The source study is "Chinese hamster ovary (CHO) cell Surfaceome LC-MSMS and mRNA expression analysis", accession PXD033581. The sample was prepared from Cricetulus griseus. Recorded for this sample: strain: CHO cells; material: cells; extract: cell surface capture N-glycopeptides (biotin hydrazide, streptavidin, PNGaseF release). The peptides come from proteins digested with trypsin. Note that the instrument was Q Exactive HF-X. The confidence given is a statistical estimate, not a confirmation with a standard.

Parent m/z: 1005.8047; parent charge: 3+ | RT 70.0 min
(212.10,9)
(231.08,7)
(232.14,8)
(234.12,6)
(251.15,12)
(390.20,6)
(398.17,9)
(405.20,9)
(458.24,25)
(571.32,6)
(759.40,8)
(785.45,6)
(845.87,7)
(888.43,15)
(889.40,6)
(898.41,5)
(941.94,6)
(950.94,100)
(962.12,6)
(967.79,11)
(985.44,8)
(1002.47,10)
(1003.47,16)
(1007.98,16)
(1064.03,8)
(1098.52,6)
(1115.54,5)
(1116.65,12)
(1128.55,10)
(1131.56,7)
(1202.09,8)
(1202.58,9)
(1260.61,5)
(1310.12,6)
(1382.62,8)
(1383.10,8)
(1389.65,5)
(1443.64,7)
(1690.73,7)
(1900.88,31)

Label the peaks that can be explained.
232.14 -> y2+, 458.24 -> y4+, 571.32 -> y5+, 759.40 -> y7+, 1003.47 -> y9+, 1131.56 -> y10+, 1260.61 -> y11+, 1389.65 -> y12+, 1690.73 -> y15+, 845.87 -> y15++, 1900.88 -> y17+, 950.94 -> y17++, 1064.03 -> y19++, 1128.55 -> y20++, 1202.09 -> y21++, 967.79 -> y26+++, 212.10 -> b2+, 398.17 -> b4+, 1115.54 -> b10+, 941.94 -> y17-H2O++, 1098.52 -> b10-NH3+, 390.20 -> FEL internal

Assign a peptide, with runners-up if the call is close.
NPGENTFELIPLGDEEEKN(deam)ESTLPEGR
Reliability: near certain, 99%
Not ruled out: none